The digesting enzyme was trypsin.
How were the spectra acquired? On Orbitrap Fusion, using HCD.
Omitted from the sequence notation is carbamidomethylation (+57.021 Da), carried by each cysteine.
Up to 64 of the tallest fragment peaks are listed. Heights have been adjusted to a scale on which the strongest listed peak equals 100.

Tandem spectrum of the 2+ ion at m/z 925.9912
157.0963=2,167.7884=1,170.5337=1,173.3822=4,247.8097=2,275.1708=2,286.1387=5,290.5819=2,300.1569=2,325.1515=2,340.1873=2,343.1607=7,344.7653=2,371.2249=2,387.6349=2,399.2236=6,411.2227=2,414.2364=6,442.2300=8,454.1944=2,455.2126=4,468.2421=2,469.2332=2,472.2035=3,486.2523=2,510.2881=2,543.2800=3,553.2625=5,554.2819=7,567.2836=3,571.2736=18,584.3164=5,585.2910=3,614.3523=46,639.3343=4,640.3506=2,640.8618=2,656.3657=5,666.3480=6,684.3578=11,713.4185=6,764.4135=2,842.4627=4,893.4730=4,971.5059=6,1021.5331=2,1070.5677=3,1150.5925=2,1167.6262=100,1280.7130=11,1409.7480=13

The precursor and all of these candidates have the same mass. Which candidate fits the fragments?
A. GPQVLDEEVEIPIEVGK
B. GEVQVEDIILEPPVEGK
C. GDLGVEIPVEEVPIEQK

C
Ion types: b and y; matched: 0 for A, 1 for B and 17 for C.

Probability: 99%
Peaks accounted for: 157.10 is int. GV | 275.17 is y2 | 286.14 is b3 | 325.15 is b4-H2O | 340.19 is int. EIP | 343.16 is b4 | 399.22 is int. LGVE | 414.24 is a5 | 442.23 is b5 | 455.21 is int. PVEE | 468.24 is int. PIEQ | 486.25 is y8^2 | 543.28 is a6 | 553.26 is b6-H2O | 554.28 is int. PVEEV | 571.27 is b6 | 584.32 is y10^2 | 614.35 is y5 | 640.86 is y11^2 | 656.37 is a7 | 666.35 is b7-H2O | 684.36 is b7 | 713.42 is y6 | 842.46 is y7 | 971.51 is y8 | 1070.57 is y9 | 1150.59 is y10-NH3 | 1167.63 is y10 | 1280.71 is y11 | 1409.75 is y12